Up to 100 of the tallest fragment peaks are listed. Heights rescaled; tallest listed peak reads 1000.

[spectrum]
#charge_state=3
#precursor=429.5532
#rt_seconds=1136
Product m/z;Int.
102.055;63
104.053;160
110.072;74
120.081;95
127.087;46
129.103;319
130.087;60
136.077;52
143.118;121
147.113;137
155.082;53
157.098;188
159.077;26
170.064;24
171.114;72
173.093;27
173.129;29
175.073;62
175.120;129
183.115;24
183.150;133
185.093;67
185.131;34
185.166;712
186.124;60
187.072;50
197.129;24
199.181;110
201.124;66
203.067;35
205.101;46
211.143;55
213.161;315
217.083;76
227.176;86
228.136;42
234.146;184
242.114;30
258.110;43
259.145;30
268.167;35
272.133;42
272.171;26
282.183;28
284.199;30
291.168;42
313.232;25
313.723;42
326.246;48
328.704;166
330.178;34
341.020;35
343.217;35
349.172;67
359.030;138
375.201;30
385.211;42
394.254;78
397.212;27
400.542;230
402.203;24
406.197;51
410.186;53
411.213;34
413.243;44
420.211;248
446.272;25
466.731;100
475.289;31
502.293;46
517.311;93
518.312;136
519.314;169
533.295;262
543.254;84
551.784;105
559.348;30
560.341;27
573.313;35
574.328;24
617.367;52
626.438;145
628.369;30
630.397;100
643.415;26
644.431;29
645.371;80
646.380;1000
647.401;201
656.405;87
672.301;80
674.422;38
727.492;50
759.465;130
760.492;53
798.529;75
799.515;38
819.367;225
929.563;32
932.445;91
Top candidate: SPGIIFEHDSGK
How sure: 99%
Mass error: +5.8 ppm
Intensity explained: 23%
Bond coverage: 10 of 11
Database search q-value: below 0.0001
Precursor neutral mass: 1285.638 Da
Peak annotations:
| m/z | ion |
|---|---|
| 102.055 | E immonium |
| 110.072 | H immonium |
| 120.081 | F immonium |
| 129.103 | y1-H2O |
| 130.087 | y1-NH3 |
| 147.113 | y1 |
| 157.098 | a2 |
| 185.093 | b2 |
| 186.124 | y2-H2O |
| 242.114 | b3 |
| 272.133 | y5^2 |
| 291.168 | y3 |
| 400.542 | y11^3 |
| 406.197 | y4 |
| 410.186 | y7^2 |
| 466.731 | y8^2 |
| 543.254 | y5 |
| 551.784 | y10^2 |
| 672.301 | y6 |
| 819.367 | y7 |
| 932.445 | y8 |

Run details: The study covers Nitratidesulfovibrio vulgaris str. Hildenborough and Methanococcus maripaludis S2. Experimental condition: material: whole cells; medium: CCMA medium, anaerobic, 37 °C; time: stationary phase. Protein digestion was performed with trypsin. The spectra come from Orbitrap Exploris 480, and fragmentation was by HCD.